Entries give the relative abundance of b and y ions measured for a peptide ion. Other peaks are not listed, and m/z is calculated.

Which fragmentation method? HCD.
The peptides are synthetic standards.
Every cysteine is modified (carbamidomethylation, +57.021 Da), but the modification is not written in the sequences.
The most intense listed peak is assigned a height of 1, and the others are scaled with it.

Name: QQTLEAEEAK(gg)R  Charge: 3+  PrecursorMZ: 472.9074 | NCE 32
(617.337,1.00) "y4+"
(488.294,0.69) "y3+"
(746.379,0.39) "y5+"
(817.416,0.29) "y6+"
(417.257,0.26) "y2+"
(600.299,0.18) "b5+"
(175.119,0.17) "y1+"
(409.212,0.17) "y6++"
(946.459,0.16) "y7+"
(671.336,0.13) "b6+"
(471.256,0.12) "b4+"
(257.124,0.10) "b2+"
(358.172,0.09) "b3+"
(800.378,0.04) "b7+"
(244.651,0.03) "y3++"
(373.693,0.02) "y5++"
(473.733,0.02) "y7++"
(530.275,0.02) "y8++"
(580.799,0.02) "y9++"
(309.172,0.01) "y4++"

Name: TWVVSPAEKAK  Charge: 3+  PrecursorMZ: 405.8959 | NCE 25
(730.409,1.00) "y7+"
(288.134,0.75) "b2+"
(464.777,0.71) "y9++"
(643.377,0.64) "y6+"
(322.192,0.61) "y6++"
(365.708,0.61) "y7++"
(415.243,0.21) "y8++"
(829.478,0.18) "y8+"
(546.325,0.16) "y5+"
(475.287,0.13) "y4+"
(387.203,0.11) "b3+"
(557.816,0.09) "y10++"
(346.245,0.05) "y3+"
(573.303,0.05) "b5+"
(486.271,0.04) "b4+"
(147.113,0.03) "y1+"
(218.150,0.02) "y2+"

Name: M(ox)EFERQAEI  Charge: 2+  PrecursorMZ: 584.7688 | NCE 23
(519.221,1.00) "b8++"
(892.452,0.29) "y7+"
(908.393,0.29) "b7+"
(1037.436,0.20) "b8+"
(454.700,0.19) "b7++"
(277.085,0.18) "b2+"
(132.102,0.10) "y1+"
(745.384,0.10) "y6+"
(837.356,0.09) "b6+"
(261.145,0.08) "y2+"
(424.154,0.08) "b3+"
(616.341,0.08) "y5+"
(419.182,0.06) "b6++"
(1021.495,0.04) "y8+"
(553.196,0.03) "b4+"
(709.297,0.03) "b5+"
(332.182,0.02) "y3+"
(460.240,0.02) "y4+"

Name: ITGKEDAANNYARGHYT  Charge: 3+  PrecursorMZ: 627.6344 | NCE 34
(283.129,1.00) "y2+"
(704.347,0.94) "y6+"
(786.399,0.90) "b8+"
(215.139,0.70) "b2+"
(867.411,0.60) "y7+"
(799.887,0.58) "b15++"
(833.882,0.55) "y15++"
(741.324,0.46) "y13++"
(981.454,0.44) "y8+"
(884.406,0.42) "y16++"
(1095.497,0.41) "y9+"
(633.310,0.33) "y5+"
(1166.534,0.32) "y10+"
(1237.571,0.24) "y11+"
(676.803,0.22) "y12++"
(715.362,0.22) "b7+"
(120.066,0.21) "y1+"
(619.289,0.21) "y11++"
(529.298,0.20) "b5+"
(731.358,0.18) "b14++"
(805.371,0.18) "y14++"
(1352.598,0.18) "y12+"
(420.188,0.16) "y3+"
(477.209,0.16) "y4+"
(644.325,0.15) "b6+"
(1481.640,0.14) "y13+"
(583.771,0.13) "y10++"
(548.252,0.12) "y9++"
(1014.485,0.11) "b10+"
(900.442,0.10) "b9+"
(400.255,0.09) "b4+"
(491.230,0.09) "y8++"
(434.209,0.08) "y7++"
(393.703,0.04) "b8++"
(507.746,0.04) "b10++"

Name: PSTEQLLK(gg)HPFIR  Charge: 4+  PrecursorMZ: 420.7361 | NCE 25
(512.806,1.00) "y7++"
(266.666,0.75) "y4++"
(456.264,0.71) "y6++"
(532.324,0.58) "y4+"
(569.348,0.52) "y8++"
(543.241,0.48) "b5+"
(669.383,0.33) "y5+"
(415.182,0.29) "b4+"
(435.271,0.16) "y3+"
(656.325,0.14) "b6+"
(528.295,0.11) "y12+++"
(335.195,0.10) "y5++"
(574.807,0.09) "b9++"
(342.207,0.08) "y7+++"
(697.899,0.08) "y10++"
(185.092,0.07) "b2+"
(288.203,0.07) "y2+"
(175.119,0.06) "y1+"
(379.901,0.06) "y8+++"
(286.140,0.05) "b3+"
(633.378,0.05) "y9++"
(911.521,0.04) "y6+"
(499.284,0.03) "y11+++"
(769.409,0.02) "b7+"

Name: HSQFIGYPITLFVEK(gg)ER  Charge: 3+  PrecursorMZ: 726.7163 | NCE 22
(833.394,1.00) "b7+"
(921.479,0.98) "y6+"
(774.410,0.69) "y5+"
(675.342,0.65) "y4+"
(1135.611,0.50) "y8+"
(673.377,0.46) "y10++"
(572.793,0.39) "b10++"
(465.727,0.36) "b8++"
(702.869,0.30) "b12++"
(1034.563,0.28) "y7+"
(1043.531,0.25) "b9+"
(461.243,0.24) "y6++"
(546.299,0.24) "y3+"
(568.309,0.23) "y8++"
(629.335,0.22) "b11++"
(670.331,0.19) "b6+"
(752.403,0.17) "b13++"
(517.785,0.16) "y7++"
(417.201,0.15) "b7++"
(1257.663,0.15) "b11+"
(1144.579,0.14) "b10+"
(522.269,0.13) "b9++"
(304.162,0.12) "y2+"
(613.309,0.12) "b5+"
(1345.747,0.09) "y10+"
(175.119,0.08) "y1+"
(1248.695,0.07) "y9+"
(937.994,0.05) "b15++"
(1021.041,0.05) "y16++"
(1404.731,0.05) "b12+"
(225.098,0.04) "b2+"
(387.709,0.04) "y5++"
(977.525,0.04) "y15++"
(500.225,0.03) "b4+"

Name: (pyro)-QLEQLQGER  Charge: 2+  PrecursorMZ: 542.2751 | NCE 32
(489.242,1.00) "y4+"
(361.183,0.99) "y3+"
(602.326,0.78) "y5+"
(354.166,0.44) "b3+"
(225.123,0.36) "b2+"
(482.225,0.36) "b4+"
(730.384,0.33) "y6+"
(175.119,0.32) "y1+"
(595.309,0.10) "b5+"
(304.162,0.07) "y2+"
(859.427,0.06) "y7+"
(301.666,0.03) "y5++"

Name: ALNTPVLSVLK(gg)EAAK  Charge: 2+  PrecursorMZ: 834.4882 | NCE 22
(1268.757,1.00) "y11+"
(400.219,0.44) "b4+"
(742.428,0.34) "y13++"
(959.552,0.29) "y8+"
(634.882,0.26) "y11++"
(299.171,0.15) "b3+"
(685.406,0.13) "y12++"
(773.452,0.12) "y6+"
(1072.636,0.12) "y9+"
(660.367,0.11) "y5+"
(1369.805,0.09) "y12+"
(709.424,0.08) "b7+"
(872.520,0.06) "y7+"
(418.230,0.05) "y4+"
(1171.704,0.05) "y10+"
(185.128,0.04) "b2+"
(218.150,0.04) "y2+"
(289.187,0.04) "y3+"
(596.340,0.04) "b6+"
(1250.747,0.04) "b11+"
(1483.848,0.04) "y13+"
(1521.864,0.04) "b14+"
(147.113,0.03) "y1+"
(796.456,0.03) "b8+"
(798.970,0.03) "y14++"
(895.525,0.03) "b9+"
(1008.609,0.03) "b10+"
(761.435,0.02) "b14++"
(1450.826,0.02) "b13+"

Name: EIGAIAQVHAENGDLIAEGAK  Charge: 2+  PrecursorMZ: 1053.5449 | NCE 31
(1324.649,1.00) "y13+"
(475.251,0.65) "y5+"
(1187.590,0.55) "y12+"
(275.171,0.54) "y3+"
(371.193,0.52) "b4+"
(1423.718,0.35) "y14+"
(404.214,0.30) "y4+"
(1116.553,0.30) "y11+"
(811.910,0.29) "y16++"
(1622.813,0.29) "y16+"
(701.419,0.27) "y7+"
(662.828,0.26) "y13++"
(932.482,0.26) "y19++"
(919.500,0.23) "b9+"
(987.511,0.22) "y10+"
(484.277,0.19) "b5+"
(588.335,0.19) "y6+"
(868.452,0.19) "y17++"
(1405.671,0.19) "b14+"
(782.441,0.18) "b8+"
(147.113,0.16) "y1+"
(703.339,0.16) "b14++"
(1518.755,0.16) "b15+"
(683.372,0.15) "b7+"
(873.468,0.15) "y9+"
(990.537,0.15) "b10+"
(555.314,0.14) "b6+"
(1551.776,0.14) "y15+"
(1631.839,0.13) "b16+"
(218.150,0.12) "y2+"
(300.155,0.12) "b3+"
(1119.579,0.09) "b11+"
(243.134,0.08) "b2+"
(712.362,0.08) "y14++"
(759.881,0.08) "b15++"
(776.392,0.07) "y15++"
(903.971,0.07) "y18++"
(989.024,0.06) "y20++"
(1702.876,0.06) "b17+"
(816.446,0.05) "y8+"
(1233.622,0.05) "b12+"
(1735.897,0.04) "y17+"
(1831.918,0.04) "b18+"
(1863.956,0.03) "y19+"
(851.942,0.02) "b17++"
(944.974,0.02) "b19++"
(1959.977,0.02) "b20+"

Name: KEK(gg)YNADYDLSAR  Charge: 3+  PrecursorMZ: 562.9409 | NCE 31
(561.299,1.00) "y5+"
(446.272,0.75) "y4+"
(724.362,0.63) "y6+"
(333.188,0.47) "y3+"
(839.389,0.44) "y7+"
(963.453,0.19) "b7+"
(663.346,0.14) "b4+"
(910.427,0.14) "y8+"
(482.230,0.12) "b7++"
(424.717,0.11) "b6++"
(777.389,0.11) "b5+"
(175.119,0.09) "y1+"
(389.198,0.08) "b5++"
(500.283,0.08) "b3+"
(848.426,0.08) "b6+"
(246.156,0.07) "y2+"
(362.685,0.07) "y6++"
(621.275,0.03) "b9++"
(1024.469,0.03) "y9+"
(223.640,0.02) "y4++"
(258.145,0.02) "b2+"
(332.177,0.02) "b4++"
(512.738,0.02) "y9++"
(563.762,0.02) "b8++"
(1241.543,0.02) "b9+"
(715.339,0.01) "y11++"
(721.333,0.01) "b11++"
(1187.533,0.01) "y10+"